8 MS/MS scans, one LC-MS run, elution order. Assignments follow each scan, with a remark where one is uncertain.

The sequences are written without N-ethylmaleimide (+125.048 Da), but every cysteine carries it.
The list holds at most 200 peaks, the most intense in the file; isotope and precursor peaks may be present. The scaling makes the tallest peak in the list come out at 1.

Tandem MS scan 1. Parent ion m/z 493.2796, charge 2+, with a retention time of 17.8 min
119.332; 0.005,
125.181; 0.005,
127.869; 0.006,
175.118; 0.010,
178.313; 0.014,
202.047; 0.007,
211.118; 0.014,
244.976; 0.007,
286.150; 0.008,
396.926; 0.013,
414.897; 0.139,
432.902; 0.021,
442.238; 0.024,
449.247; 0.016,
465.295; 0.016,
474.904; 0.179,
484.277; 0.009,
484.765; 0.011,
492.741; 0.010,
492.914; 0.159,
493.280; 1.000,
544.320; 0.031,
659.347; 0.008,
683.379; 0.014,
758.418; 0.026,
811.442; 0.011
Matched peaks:
175.118,y1 +R
544.320,y4 +LQQ
659.347,y5 +D
758.418,y6 +V
442.238,b4
683.379,b6 +LQ
811.442,b7 +Q
286.150,y2-NH3
449.247,y7-NH3^2
211.118,b2-NH3
484.277,parent-H2O^2
484.765,parent-NH3^2
493.280,parent^2
Top hit: ARVDLQQR (highly likely, 95%)
Elemental formula: C40H72N16O13

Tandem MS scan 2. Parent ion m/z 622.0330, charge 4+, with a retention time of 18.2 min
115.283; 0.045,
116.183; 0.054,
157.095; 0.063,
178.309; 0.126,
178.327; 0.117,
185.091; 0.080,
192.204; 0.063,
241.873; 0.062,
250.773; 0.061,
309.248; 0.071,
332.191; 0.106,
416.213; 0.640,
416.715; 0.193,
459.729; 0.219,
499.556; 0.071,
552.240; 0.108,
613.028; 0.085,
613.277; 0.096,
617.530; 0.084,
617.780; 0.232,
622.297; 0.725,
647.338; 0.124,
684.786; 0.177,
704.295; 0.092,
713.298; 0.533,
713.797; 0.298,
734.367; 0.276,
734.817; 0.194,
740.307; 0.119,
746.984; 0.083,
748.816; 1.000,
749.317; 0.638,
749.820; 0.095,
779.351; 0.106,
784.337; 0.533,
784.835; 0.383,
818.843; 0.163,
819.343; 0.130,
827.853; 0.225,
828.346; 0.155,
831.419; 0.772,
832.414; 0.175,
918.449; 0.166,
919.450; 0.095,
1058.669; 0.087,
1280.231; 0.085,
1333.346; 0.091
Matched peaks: none made
Top hit: no confident match

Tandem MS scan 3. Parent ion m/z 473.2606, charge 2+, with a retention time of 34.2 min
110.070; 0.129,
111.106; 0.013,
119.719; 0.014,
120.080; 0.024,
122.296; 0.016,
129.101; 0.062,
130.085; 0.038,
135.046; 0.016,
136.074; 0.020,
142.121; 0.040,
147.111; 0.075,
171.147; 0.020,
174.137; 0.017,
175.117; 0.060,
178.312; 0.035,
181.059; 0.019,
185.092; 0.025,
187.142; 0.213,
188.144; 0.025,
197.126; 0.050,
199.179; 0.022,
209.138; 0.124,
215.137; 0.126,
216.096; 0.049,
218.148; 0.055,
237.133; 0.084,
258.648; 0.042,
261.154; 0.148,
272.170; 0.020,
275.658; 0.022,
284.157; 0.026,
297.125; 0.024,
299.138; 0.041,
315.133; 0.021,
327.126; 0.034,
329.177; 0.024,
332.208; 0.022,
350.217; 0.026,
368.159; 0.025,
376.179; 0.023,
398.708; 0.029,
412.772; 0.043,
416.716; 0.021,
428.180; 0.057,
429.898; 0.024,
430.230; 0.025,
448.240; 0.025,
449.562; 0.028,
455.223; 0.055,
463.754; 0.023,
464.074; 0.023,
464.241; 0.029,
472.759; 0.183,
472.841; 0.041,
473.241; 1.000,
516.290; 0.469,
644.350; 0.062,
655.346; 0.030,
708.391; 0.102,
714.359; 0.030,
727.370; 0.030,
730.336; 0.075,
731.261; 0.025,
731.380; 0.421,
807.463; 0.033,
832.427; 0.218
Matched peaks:
175.117,y1 +R
272.170,y2 +P
516.290,y4 +PF
258.648,y4^2
644.350,y5 +Q
731.380,y6 +S
832.427,y7 +T
416.716,y7^2
215.137,b2 +IT
430.230,b4 +SQ
714.359,y6-NH3
197.126,b2-H2O
284.157,b3-H2O
187.142,a2
216.096,internal-SQ
120.080,immonium F
188.144,a2+i
Top hit: ITSQPFPR (highly likely, 95%)
Elemental formula: C43H68N12O12

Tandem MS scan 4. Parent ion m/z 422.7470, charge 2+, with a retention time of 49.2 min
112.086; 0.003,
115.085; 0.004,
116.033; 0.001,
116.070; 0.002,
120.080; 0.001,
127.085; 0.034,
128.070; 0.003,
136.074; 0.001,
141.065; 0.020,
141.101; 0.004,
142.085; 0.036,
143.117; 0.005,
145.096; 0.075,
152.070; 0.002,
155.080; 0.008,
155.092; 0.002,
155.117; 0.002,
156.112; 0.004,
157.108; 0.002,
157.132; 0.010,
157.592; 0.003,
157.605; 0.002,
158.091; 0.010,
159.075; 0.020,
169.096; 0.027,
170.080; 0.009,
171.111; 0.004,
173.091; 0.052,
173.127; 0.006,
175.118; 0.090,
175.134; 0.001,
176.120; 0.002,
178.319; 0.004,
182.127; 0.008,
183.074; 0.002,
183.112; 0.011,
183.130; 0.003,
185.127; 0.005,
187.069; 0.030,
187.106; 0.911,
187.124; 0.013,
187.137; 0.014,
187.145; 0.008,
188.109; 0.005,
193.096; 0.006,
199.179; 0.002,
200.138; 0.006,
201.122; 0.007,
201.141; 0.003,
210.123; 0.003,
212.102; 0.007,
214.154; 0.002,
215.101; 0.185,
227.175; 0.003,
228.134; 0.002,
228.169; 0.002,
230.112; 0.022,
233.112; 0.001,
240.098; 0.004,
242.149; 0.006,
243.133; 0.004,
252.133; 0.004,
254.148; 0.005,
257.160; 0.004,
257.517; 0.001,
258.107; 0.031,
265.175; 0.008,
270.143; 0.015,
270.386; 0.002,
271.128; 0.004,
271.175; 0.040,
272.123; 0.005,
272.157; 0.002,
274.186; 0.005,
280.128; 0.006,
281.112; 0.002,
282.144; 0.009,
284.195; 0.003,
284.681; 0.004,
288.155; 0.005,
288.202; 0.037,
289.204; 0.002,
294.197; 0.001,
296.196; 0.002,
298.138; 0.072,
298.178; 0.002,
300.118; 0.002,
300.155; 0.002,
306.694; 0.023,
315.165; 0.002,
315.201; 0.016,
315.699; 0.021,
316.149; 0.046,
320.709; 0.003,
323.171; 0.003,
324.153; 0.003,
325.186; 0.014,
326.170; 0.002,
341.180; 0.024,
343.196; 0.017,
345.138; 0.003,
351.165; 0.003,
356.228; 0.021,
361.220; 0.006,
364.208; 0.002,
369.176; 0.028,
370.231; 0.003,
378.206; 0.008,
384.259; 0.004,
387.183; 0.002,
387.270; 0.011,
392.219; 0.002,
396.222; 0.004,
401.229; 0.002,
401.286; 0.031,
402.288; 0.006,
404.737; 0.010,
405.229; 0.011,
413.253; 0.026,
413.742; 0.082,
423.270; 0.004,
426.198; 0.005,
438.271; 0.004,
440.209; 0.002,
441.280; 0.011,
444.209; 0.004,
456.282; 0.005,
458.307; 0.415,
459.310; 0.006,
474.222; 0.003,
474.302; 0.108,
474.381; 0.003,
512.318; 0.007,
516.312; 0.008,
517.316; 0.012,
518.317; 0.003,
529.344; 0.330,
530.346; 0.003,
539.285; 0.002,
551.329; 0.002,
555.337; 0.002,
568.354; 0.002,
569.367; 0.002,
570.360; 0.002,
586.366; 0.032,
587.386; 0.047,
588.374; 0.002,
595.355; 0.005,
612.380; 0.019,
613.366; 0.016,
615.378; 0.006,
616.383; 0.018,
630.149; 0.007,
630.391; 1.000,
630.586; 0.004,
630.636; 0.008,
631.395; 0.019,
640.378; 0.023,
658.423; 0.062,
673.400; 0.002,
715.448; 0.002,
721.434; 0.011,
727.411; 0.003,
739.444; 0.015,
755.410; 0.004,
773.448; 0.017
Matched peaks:
175.118,y1 +R
288.202,y2 +L
401.286,y3 +I
458.307,y4 +G
529.344,y5 +A
265.175,y5^2
630.391,y6 +T
315.699,y6^2
215.101,b2 +DV
316.149,b3 +T
387.183,b4 +A
444.209,b5 +G
157.108,y1-H2O
158.091,y1-NH3
271.175,y2-NH3
384.259,y3-NH3
441.280,y4-NH3
512.318,y5-NH3
612.380,y6-H2O
613.366,y6-NH3
306.694,y6-H2O^2
356.228,y7-H2O^2
298.138,b3-H2O
369.176,b4-H2O
426.198,b5-H2O
539.285,b6-H2O
187.106,a2
288.155,a3
413.742,parent-H2O^2
143.117,internal-GI-CO
145.096,internal-TA-CO
155.080,internal-TA-H2O
171.111,internal-GI
173.091,internal-TA
173.127,internal-VT-CO
183.112,internal-VT-H2O
199.179,internal-IL-CO
201.122,internal-VT
212.102,internal-TAG-H2O
227.175,internal-IL
230.112,internal-TAG
242.149,internal-AGI
284.195,internal-GIL
343.196,internal-TAGI
112.086,immonium R-NH3
176.120,y1+i
289.204,y2+i
402.288,y3+i
459.310,y4+i
530.346,y5+i
631.395,y6+i
Top hit: DVTAGILR (highly likely, 95%)
Elemental formula: C36H65N11O12

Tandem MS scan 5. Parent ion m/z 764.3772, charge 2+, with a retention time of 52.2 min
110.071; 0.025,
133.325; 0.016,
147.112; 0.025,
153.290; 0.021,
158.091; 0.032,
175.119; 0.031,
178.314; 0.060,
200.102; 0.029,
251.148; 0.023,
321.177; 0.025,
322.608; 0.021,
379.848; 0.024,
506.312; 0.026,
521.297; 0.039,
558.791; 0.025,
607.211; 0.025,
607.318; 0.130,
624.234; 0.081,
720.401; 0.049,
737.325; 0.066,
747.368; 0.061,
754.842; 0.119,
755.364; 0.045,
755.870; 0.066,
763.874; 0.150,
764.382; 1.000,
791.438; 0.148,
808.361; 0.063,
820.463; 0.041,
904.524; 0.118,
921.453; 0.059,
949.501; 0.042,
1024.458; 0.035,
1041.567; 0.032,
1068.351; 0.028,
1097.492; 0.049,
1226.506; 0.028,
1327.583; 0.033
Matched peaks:
175.119,y1 +R
607.318,y5
720.401,y6 +L
791.438,y7 +A
904.524,y8 +L
1041.567,y9 +H
521.297,y9^2
624.234,b6
737.325,b7 +L
808.361,b8 +A
921.453,b9 +L
158.091,y1-NH3
607.211,b6-NH3
755.364,parent-H2O^2
755.870,parent-NH3^2
764.382,parent^2
251.148,internal-HL
110.071,immonium H
Top hit: (+42.01)-SGGNEHLALPAYTR (highly likely, 85%); alternatively something else (less likely, 15%)
Elemental formula: C66H102N20O22

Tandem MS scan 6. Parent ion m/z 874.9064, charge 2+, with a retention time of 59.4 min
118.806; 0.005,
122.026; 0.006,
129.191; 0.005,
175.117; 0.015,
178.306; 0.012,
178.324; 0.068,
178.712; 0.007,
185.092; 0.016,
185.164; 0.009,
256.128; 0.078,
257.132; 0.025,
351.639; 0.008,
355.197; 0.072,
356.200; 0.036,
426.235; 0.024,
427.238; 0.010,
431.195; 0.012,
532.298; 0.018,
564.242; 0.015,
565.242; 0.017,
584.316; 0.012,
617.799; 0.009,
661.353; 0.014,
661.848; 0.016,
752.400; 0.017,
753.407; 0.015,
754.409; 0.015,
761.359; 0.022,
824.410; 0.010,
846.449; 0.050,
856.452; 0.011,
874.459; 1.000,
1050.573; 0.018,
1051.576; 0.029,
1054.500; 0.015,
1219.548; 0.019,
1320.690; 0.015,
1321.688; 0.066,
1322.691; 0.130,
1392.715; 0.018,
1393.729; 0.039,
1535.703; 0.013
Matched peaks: none made
Top hit: no reliable match

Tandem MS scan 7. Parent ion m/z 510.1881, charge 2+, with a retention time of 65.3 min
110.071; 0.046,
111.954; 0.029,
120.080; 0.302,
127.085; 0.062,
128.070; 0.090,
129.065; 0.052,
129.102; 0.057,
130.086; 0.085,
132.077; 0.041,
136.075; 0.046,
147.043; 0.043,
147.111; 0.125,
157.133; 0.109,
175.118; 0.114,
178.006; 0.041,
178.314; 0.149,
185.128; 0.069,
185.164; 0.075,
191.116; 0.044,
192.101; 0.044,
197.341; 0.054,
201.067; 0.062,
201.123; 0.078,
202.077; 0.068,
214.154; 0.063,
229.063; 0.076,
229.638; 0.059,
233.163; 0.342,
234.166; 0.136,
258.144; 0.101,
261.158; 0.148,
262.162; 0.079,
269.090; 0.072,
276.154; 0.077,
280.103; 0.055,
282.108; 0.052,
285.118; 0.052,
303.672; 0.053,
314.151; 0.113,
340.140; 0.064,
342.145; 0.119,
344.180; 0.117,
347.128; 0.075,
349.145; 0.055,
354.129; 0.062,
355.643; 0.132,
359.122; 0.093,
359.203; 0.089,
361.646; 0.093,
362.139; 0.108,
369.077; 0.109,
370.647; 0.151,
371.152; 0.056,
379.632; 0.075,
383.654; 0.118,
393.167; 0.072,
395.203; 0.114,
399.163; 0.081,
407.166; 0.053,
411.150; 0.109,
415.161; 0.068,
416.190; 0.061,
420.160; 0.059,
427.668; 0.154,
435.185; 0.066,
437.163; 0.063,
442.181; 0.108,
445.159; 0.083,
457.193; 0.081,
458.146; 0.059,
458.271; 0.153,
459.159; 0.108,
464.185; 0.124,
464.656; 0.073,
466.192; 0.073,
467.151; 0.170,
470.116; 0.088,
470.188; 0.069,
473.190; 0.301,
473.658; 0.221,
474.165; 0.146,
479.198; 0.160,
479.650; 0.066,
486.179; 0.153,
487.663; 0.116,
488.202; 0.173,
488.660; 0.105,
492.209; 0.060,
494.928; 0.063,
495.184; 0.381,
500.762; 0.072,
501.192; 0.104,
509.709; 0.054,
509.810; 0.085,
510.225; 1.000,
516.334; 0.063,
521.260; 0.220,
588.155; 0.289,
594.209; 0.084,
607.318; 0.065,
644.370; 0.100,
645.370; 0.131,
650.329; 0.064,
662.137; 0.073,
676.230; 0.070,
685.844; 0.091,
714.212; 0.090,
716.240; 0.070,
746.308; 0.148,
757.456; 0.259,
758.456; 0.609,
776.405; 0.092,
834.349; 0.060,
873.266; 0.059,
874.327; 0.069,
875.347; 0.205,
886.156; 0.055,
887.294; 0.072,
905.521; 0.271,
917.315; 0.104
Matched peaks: none made
Top hit: unidentified

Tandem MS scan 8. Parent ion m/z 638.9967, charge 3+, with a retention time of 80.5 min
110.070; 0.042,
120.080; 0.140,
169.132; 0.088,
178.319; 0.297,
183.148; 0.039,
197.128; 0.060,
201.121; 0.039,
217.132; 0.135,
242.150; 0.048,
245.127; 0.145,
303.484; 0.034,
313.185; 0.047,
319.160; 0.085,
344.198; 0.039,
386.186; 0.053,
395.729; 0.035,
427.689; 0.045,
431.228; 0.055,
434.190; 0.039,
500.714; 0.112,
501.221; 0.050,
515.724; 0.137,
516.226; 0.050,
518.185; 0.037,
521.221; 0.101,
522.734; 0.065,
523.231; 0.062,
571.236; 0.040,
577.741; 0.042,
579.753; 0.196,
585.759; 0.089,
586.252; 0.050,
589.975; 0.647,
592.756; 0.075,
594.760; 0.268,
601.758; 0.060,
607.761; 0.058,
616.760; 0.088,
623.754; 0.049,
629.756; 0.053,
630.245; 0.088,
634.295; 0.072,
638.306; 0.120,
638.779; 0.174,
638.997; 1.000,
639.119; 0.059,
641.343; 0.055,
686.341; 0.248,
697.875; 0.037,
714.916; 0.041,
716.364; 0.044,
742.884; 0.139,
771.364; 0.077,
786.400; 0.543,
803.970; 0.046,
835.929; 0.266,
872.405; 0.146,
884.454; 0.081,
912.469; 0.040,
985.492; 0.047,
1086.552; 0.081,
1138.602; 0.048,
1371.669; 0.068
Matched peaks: none made
Top hit: unidentified

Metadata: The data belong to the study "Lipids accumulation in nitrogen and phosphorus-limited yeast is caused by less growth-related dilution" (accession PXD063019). The study's record names Yarrowia lipolytica and Rhodotorula toruloides. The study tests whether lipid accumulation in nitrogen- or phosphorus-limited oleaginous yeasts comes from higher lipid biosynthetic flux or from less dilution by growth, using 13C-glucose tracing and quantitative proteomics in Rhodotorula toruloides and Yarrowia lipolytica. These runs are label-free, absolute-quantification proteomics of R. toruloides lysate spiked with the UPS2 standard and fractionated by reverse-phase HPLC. The protein sample was treated with trypsin for digestion. Method used for fragmentation: HCD.